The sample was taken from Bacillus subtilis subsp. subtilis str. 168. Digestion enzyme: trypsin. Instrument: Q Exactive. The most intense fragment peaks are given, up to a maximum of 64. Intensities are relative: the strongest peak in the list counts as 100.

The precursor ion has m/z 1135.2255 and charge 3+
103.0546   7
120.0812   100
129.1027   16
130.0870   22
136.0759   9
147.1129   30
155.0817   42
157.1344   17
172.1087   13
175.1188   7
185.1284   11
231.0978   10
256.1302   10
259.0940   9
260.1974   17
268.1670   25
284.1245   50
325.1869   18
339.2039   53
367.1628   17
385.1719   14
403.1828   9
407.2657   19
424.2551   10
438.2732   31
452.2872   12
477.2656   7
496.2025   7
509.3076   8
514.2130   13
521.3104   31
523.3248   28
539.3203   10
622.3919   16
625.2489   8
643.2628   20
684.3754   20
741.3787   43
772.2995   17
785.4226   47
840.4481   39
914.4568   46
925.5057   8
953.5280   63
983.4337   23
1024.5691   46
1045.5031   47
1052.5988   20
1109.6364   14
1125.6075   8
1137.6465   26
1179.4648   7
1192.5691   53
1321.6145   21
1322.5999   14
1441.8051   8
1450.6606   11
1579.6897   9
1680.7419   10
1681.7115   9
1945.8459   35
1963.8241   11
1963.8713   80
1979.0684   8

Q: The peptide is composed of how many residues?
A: 31 residues in total.

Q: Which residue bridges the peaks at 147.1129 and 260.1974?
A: Gap 113.0845: leucine or isoleucine (L/I), residue mass 113.0841.

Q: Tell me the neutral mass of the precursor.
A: 3402.655 Da, obtained as 3 × (m/z − 1.00728).

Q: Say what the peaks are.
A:
147.1129 y1 +K
260.1974 y2 +I
407.2657 y3 +F
521.3104 y4 +N
684.3754 y5 +Y
785.4226 y6 +T
914.4568 y7 +E
1045.5031 y8 +M
1192.5691 y9 +F
1321.6145 y10 +E
1450.6606 y11 +E
1579.6897 y12 +E
1680.7419 y13 +T
1963.8713 y16 +PGE
185.1284 b2 +AL
339.2039 b4 +PG
452.2872 b5 +L
523.3248 b6 +A
622.3919 b7 +V
925.5057 b10 +TSD
1024.5691 b11 +V
1137.6465 b12 +I
129.1027 y1-H2O
130.0870 y1-NH3
1945.8459 y16-H2O
157.1344 a2
155.0817 int. PG
231.0978 int. ET
259.0940 int. EE
268.1670 int. LPG
284.1245 int. PGE
385.1719 int. PGET
403.1828 int. VTSD
438.2732 int. PGLAV
514.2130 int. PGETE
539.3203 int. PGLAVT
120.0812 imm. F
136.0759 imm. Y

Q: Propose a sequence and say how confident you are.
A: ALPGLAVTSDVIVGFPGETEEEFMETYNFIK
Confidence: 0.99

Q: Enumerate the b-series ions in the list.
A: b2, b4, b5, b6, b7, b10, b11 and b12.